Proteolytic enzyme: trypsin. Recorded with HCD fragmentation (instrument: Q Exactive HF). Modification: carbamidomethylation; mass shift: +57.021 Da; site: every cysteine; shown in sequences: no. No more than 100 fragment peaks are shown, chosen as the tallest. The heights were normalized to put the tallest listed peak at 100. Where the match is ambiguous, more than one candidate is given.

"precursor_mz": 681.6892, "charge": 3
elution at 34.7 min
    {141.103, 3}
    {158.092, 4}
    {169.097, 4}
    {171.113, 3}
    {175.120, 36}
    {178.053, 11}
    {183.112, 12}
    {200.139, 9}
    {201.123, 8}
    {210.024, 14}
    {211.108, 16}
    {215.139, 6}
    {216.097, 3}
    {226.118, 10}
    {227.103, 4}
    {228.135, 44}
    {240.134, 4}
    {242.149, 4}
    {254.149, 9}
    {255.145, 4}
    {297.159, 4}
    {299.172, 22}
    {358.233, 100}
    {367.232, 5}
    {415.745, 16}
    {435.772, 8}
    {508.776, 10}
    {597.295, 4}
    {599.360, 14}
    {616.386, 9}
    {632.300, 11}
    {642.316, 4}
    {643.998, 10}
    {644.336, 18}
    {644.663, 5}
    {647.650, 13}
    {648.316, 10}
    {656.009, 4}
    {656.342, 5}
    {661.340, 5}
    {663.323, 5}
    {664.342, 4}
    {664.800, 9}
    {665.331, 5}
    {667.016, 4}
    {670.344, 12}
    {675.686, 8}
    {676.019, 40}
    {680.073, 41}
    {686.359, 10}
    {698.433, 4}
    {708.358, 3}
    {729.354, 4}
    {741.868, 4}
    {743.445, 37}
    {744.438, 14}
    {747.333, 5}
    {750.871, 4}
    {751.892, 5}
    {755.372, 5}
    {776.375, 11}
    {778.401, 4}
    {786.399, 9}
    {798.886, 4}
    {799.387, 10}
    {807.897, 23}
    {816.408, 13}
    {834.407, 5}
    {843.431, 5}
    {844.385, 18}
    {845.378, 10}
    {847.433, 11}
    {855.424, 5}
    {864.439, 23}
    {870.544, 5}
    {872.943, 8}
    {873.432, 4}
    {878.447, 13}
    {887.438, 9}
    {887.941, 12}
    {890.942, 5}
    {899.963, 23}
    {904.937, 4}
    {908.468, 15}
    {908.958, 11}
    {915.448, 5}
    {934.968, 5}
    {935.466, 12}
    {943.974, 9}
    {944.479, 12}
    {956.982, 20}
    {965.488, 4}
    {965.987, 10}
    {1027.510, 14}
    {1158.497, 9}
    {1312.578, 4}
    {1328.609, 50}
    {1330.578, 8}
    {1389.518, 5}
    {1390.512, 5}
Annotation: 175.12 is y1, 616.39 is y5, 358.23 is y6²⁺, 415.75 is y7²⁺, 508.78 is y9²⁺, 816.41 is y14²⁺, 872.94 is y15²⁺, 908.47 is y16²⁺, 965.49 is y17²⁺, 644.00 is y17³⁺, 228.14 is b2, 299.17 is b3, 1027.51 is b9, 1328.61 is b12, 664.80 is b12²⁺, 934.97 is b17²⁺, 158.09 is y1-NH3, 599.36 is y5-NH3, 698.43 is y6-NH3, 686.36 is y12-NH3²⁺, 750.87 is y13-NH3²⁺, 807.90 is y14-NH3²⁺, 864.44 is y15-NH3²⁺, 899.96 is y16-NH3²⁺, 956.98 is y17-NH3²⁺, 211.11 is b2-NH3, 200.14 is a2, 675.69 is precursor-H2O³⁺, 676.02 is precursor-NH3³⁺, 171.11 is int(VA), 215.14 is int(TL), 644.34 is y17³⁺ isotope, 965.99 is y17²⁺ isotope
Rank 1: LNALNERTDGEDVATLRR - firm
Modified residues: none
Chemical formula: C83H143N29O31
Intensity explained: 53%
Residues whose order the peaks leave open: N5-D9, G10-E11, A14-R17